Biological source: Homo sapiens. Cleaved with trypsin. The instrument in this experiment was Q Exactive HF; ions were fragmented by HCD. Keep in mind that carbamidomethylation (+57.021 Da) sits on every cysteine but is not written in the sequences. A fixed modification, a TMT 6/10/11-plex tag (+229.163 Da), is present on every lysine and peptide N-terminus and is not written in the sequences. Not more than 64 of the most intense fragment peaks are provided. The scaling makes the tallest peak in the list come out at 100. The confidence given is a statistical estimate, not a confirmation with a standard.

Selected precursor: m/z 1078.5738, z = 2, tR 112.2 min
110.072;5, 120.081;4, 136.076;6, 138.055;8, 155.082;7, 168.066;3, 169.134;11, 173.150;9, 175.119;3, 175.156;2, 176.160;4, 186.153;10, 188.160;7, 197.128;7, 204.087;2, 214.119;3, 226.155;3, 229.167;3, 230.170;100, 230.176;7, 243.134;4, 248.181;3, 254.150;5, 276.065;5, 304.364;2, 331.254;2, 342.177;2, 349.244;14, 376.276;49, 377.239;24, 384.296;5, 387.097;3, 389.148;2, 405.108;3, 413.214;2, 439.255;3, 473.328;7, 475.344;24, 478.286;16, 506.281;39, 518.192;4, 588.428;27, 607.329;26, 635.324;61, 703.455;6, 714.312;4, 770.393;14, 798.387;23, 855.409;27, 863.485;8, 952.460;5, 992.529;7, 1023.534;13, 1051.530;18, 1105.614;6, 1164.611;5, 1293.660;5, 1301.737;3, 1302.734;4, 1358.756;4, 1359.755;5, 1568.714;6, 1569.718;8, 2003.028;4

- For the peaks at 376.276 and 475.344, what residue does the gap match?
  Delta = 99.068; match: valine (V) (residue mass 99.068).

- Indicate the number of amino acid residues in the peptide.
  A total of 14 residues.

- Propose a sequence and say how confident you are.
  FEEYGPVIECDIVK, 99%

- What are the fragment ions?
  {"376.276": "y1+", "475.344": "y2+", "588.428": "y3+", "703.455": "y4+", "863.485": "y5+", "992.529": "y6+", "1105.614": "y7+", "1301.737": "y9+", "1358.756": "y10+", "377.239": "b1+", "506.281": "b2+", "635.324": "b3+", "798.387": "b4+", "855.409": "b5+", "952.460": "b6+", "1051.530": "b7+", "1164.611": "b8+", "1293.660": "b9+", "1568.714": "b11+", "349.244": "a1+", "478.286": "a2+", "607.329": "a3+", "770.393": "a4+", "1023.534": "a7+", "155.082": "internal GP", "169.134": "internal PV-CO", "197.128": "internal PV", "243.134": "internal IE", "254.150": "internal GPV", "276.065": "internal CD", "387.097": "internal ECD-H2O", "389.148": "internal CDI", "405.108": "internal ECD", "439.255": "internal PVIE", "518.192": "internal IECD", "714.312": "internal PVIECD", "120.081": "Imm-F", "136.076": "Imm-Y", "230.170": "intact tag", "1302.734": "y9+ M+1", "1359.755": "y10+ M+1", "1569.718": "b11+ M+1"}

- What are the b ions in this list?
  b1, b2, b3, b4, b5, b6, b7, b8, b9 and b11.